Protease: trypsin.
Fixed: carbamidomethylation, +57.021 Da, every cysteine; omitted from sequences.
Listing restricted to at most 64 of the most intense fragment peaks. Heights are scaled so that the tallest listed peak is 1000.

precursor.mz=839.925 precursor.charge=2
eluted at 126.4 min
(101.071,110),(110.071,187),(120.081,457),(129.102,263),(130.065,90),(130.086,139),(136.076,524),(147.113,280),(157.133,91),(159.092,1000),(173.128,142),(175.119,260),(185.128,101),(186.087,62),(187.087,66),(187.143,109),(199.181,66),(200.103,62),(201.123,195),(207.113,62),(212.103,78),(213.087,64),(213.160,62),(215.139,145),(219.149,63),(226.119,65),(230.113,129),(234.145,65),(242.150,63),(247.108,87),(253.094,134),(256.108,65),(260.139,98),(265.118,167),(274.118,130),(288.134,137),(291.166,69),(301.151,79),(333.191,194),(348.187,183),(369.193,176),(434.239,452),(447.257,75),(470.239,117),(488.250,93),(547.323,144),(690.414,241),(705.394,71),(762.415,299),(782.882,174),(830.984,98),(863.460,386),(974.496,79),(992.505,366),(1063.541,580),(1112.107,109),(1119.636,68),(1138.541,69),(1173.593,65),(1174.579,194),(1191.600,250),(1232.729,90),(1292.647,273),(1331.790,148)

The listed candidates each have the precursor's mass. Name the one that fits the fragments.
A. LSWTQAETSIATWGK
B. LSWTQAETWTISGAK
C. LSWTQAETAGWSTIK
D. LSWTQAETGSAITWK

Candidate D. The counts of b and y ions that match are 9 for A, 9 for B, 9 for C and 13 for D.

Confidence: confident, 99%
Peak identities: y1 147.113, y2 333.191, y3 434.239, y4 547.323, y6 705.394, y7 762.415, y8 863.460, y9 992.505, y10 1063.541, y11 1191.600, y12 1292.647, b2 201.123, b4 488.250, y1-H2O 129.102, y1-NH3 130.086, y9-H2O 974.496, y11-H2O 1173.593, y11-NH3 1174.579, b3-H2O 369.193, b4-H2O 470.239, a2 173.128, int(AI-CO) 157.133, int(AI) 185.128, int(IT-CO) 187.143, int(QA) 200.103, int(TQ-H2O) 212.103, int(IT) 215.139, int(TQ) 230.113, int(SW-H2O) 256.108, int(WT-CO) 260.139, int(SW) 274.118, int(WT) 288.134, int(TQA) 301.151, immonium Q 101.071, immonium W 159.092